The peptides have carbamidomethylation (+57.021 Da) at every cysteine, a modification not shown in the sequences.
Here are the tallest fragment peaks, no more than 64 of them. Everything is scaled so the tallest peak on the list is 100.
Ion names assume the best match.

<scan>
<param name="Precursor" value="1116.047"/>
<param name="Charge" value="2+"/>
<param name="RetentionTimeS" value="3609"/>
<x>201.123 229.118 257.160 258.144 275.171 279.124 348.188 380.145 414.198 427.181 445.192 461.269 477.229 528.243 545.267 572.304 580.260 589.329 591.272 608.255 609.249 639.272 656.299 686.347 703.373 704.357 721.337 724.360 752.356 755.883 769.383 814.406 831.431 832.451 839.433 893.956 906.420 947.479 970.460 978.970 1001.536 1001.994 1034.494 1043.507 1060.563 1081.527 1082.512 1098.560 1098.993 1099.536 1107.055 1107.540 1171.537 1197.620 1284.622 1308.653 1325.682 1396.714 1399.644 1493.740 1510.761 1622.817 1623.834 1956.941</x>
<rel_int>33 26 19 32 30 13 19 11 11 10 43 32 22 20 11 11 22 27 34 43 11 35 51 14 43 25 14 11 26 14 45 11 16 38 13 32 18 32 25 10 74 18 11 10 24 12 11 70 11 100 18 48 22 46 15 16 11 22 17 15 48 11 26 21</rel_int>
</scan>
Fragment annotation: a2 = 201.123, b2 = 229.118, y2-H2O = 257.160, y2-NH3 = 258.144, y2 = 275.171, internal TDY = 380.145, b4-H2O = 427.181, b4 = 445.192, y4 = 477.229, a5 = 580.260, y5 = 591.272, b5 = 608.255, y6-H2O = 686.347, y6 = 704.357, b6 = 721.337, y13²⁺ = 755.883, y7 = 832.451, y15²⁺ = 893.956, b8 = 906.420, y8 = 947.479, b17-NH3²⁺ = 970.460, b17²⁺ = 978.970, y17²⁺ = 1001.994, y9 = 1060.563, precursor-NH3²⁺ = 1107.540, b10 = 1171.537, y10 = 1197.620, b11 = 1284.622, y11-NH3 = 1308.653, y11 = 1325.682, y12 = 1396.714, b12 = 1399.644, y13-NH3 = 1493.740, y13 = 1510.761, b14-H2O = 1622.817, y14 = 1623.834, b17 = 1956.941
Likeliest peptide: DITDYINAQHIDKLNSDQK
Certainty: near certain
Could also be: none
Molecular formula: C95H151N27O35; Monoisotopic mass: 2230.0866 Da; Share of listed intensity explained: 56%; Protein: Dipeptidyl-peptidase (PBR_0035, D8DXK2)

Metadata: The sample comes from Segatella baroniae B14. Sample details: strain: B14; material: cells; medium: M2-B. Proteins were subjected to digestion with trypsin. Mass spectrometer Q Exactive HF, fragmentation HCD.